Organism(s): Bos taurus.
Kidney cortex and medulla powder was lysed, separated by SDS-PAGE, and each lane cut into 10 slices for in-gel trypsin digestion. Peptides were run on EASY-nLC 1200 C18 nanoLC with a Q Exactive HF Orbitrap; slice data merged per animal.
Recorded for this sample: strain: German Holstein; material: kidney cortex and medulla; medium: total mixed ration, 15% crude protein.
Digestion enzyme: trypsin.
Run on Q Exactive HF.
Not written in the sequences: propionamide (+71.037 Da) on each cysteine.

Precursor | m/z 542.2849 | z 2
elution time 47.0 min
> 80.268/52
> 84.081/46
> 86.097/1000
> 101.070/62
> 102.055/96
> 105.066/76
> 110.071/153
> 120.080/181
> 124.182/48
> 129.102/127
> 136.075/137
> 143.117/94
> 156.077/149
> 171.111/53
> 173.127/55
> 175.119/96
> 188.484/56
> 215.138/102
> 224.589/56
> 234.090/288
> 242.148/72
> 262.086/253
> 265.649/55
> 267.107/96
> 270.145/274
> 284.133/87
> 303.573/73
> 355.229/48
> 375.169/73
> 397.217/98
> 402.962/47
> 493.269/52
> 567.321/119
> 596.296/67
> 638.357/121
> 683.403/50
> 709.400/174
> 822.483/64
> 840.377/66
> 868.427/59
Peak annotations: 156.077 (y1 +H), 284.133 (y2 +Q), 397.217 (y3 +L), 567.321 (y5 +GL), 638.357 (y6 +A), 709.400 (y7 +A), 822.483 (y8 +L), 262.086 (b2 +SC), 375.169 (b3 +L), 267.107 (y2-NH3), 493.269 (y4-NH3), 234.090 (a2), 143.117 (int GL-CO), 171.111 (int GL), 242.148 (int LQ), 86.097 (immonium L/I), 101.070 (immonium Q), 110.071 (immonium H)
Interpretation: SCLAAGLLQH [99%]
PTMs: only the fixed ones | Formula: C46H78N14O14S | Calculated mass: 1082.5543 Da | Share of listed intensity explained: 62% | Backbone bonds with an ion: 7 of 9 | Cleavage: one end was not made by the enzyme